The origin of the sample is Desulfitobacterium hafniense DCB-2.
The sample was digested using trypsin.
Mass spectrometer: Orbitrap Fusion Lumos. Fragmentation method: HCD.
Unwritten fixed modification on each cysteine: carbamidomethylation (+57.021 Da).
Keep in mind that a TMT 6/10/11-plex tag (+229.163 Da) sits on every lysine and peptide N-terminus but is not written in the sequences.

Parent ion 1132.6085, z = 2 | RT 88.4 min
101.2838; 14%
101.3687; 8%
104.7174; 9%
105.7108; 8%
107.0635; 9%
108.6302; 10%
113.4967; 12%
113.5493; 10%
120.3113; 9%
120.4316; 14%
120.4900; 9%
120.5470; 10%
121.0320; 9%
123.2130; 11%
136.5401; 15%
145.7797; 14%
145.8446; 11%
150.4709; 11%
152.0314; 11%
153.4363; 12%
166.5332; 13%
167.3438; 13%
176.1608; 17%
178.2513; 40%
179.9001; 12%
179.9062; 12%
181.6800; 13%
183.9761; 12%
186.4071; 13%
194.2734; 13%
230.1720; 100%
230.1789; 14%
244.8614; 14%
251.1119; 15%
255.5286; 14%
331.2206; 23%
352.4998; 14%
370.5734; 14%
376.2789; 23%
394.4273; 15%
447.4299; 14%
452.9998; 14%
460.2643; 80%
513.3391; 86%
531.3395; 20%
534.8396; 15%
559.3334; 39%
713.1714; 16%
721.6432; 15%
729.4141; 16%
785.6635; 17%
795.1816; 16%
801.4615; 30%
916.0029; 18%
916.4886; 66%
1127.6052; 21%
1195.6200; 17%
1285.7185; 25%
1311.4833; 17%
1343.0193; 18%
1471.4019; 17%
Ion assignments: y1 +K 376.28; y2 +H 513.34; y4 +TD 729.41; b1 +T 331.22; b2 +E 460.26; b3 +V 559.33; b5 +LE 801.46; b6 +D 916.49; a3 531.34; intact tag 230.17
What it could be:
  TEVLEDPYIM(ox)VTDHK (99%)
Modified residues: oxidation on M10
Molecular formula: C95[13C]8H164N20[15N]2O32S
Intensity explained: 40%
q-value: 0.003
Protein: 60 kDa chaperonin (Dhaf_0740, B8FW18)
Protein positions: 210-224
Taxon: Desulfitobacterium hafniense